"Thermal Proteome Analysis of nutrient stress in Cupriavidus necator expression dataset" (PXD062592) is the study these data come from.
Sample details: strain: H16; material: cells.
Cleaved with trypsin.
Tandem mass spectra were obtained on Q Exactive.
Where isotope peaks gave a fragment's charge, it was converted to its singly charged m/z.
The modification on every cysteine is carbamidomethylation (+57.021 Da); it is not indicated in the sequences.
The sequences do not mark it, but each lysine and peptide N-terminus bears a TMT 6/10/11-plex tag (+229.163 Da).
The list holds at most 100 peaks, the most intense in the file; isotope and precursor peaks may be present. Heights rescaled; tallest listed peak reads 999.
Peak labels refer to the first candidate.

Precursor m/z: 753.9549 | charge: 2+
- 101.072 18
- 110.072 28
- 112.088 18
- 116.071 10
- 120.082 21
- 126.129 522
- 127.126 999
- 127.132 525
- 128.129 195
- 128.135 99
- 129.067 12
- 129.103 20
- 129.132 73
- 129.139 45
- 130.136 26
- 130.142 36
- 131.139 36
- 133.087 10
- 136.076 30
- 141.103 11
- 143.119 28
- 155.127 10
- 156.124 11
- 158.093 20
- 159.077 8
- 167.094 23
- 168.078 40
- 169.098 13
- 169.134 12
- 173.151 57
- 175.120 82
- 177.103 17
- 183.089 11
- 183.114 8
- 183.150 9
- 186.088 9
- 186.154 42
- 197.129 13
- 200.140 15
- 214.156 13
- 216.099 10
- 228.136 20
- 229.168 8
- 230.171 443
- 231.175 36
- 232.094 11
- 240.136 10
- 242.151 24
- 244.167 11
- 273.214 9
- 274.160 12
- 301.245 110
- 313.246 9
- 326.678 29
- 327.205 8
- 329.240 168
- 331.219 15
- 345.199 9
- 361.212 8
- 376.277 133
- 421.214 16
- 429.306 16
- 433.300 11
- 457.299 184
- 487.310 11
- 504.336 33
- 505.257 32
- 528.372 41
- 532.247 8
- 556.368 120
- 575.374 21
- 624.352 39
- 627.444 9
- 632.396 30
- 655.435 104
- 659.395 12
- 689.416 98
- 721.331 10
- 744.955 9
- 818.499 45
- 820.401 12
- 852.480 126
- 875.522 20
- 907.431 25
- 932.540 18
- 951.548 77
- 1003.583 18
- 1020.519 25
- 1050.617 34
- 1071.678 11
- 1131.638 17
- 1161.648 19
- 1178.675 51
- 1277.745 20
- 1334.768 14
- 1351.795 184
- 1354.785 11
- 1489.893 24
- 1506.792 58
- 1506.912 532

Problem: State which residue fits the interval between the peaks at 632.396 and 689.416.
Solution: Gap of 57.020 observed, consistent with residue mass 57.021 for glycine (G).

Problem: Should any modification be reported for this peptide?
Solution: Negative.

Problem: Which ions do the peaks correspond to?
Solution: 376.28 is y1 | 504.34 is y2 | 575.37 is y3 | 632.40 is y4 | 689.42 is y5 | 852.48 is y6 | 951.55 is y7 | 1050.62 is y8 | 1178.68 is y9 | 329.24 is b1 | 457.30 is b2 | 556.37 is b3 | 655.44 is b4 | 818.50 is b5 | 875.52 is b6 | 932.54 is b7 | 1003.58 is b8 | 1131.64 is b9 | 487.31 is y2-NH3 | 1161.65 is y9-NH3 | 301.25 is a1 | 429.31 is a2 | 528.37 is a3 | 627.44 is a4 | 744.96 is precursor-H2O(2+) | 1506.91 is precursor | 186.09 is int GGA | 327.21 is int QVV | 101.07 is immonium Q | 136.08 is immonium Y | 230.17 is whole tag | 126.13 is reporter | 127.13 is reporter | 127.13 is reporter | 128.13 is reporter | 128.14 is reporter | 129.13 is reporter | 129.14 is reporter | 130.14 is reporter | 130.14 is reporter | 131.14 is reporter | 231.18 is whole tag 13C

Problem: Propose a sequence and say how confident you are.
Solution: VQVVYGGAQK, 99%

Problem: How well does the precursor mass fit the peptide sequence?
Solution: Theory gives m/z 753.9559; the error is then -1.3 ppm.

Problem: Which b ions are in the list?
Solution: b1, b2, b3, b4, b5, b6, b7, b8 and b9.

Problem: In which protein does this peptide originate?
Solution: Phosphoserine aminotransferase (serC, Q0KDI3), residues 225 to 234.

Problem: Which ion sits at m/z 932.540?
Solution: That's b7 at m/z 932.540, in other words the first 7 residues (VQVVYGG), charge 1+.